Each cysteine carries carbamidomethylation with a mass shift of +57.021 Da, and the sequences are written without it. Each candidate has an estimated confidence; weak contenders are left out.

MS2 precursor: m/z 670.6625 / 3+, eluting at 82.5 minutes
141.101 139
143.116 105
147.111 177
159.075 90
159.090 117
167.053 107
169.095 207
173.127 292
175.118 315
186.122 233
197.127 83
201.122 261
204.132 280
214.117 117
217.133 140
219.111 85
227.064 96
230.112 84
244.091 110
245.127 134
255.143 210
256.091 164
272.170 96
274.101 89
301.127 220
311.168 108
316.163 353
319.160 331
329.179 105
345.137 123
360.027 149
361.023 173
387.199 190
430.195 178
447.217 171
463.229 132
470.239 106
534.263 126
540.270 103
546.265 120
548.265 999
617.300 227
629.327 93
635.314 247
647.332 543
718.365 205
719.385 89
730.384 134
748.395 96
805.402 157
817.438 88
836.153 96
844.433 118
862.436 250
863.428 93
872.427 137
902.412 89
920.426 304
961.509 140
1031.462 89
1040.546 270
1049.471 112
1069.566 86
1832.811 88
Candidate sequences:
1. APFAFTINVEDSAVTQDGK, 99%
Monoisotopic mass: 2008.9742 Da
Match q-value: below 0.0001
Protein: DUF3386 family protein (NITMOv2_2388, A0A0K2GCX5)
Position in protein: 143-161
Protein's organism: Nitrospira moscoviensis
Precursor neutral mass: 2008.966 Da
Order not shown by the fragments: A1-P2
Peaks accounted for: 141.101 a2; 147.111 y1; 159.075 int. SA; 169.095 b2; 173.127 int. VT-CO; 186.122 y2-H2O; 201.122 int. VT; 204.132 y2; 214.117 int. NV; 217.133 int. PF-CO; 219.111 int. FA; 230.112 int. TQ; 244.091 int. QD; 245.127 int. PF; 256.091 int. DSA-H2O; 274.101 int. DSA; 311.168 int. TIN-H2O; 316.163 b3; 319.160 y3; 329.179 int. TIN; 345.137 int. TQD; 387.199 b4; 430.195 y4-NH3; 447.217 y4; 463.229 int. PFAF; 534.263 b5; 548.265 y5; 617.300 b6-H2O; 629.327 y6-H2O; 635.314 b6; 647.332 y6; 718.365 y7; 730.384 b7-H2O; 748.395 b7; 805.402 y8; 844.433 b8-H2O; 862.436 b8; 902.412 y9-H2O; 920.426 y9; 961.509 b9; 1031.462 y10-H2O; 1049.471 y10

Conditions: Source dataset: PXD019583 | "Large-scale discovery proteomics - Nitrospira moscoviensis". Taxonomy: Nitrospira moscoviensis. Recorded for this sample: run type: fraction series; strain: M-1; genome: NZ_CP011801.1; material: cells; medium: NOB mineral salts medium with nitrite; setting: membrane bioreactor, steady state; extract: soluble protein fraction, high pH reversed-phase fractionated; fraction: high pH fraction 8. The proteins had been digested by trypsin. The data come from Q Exactive.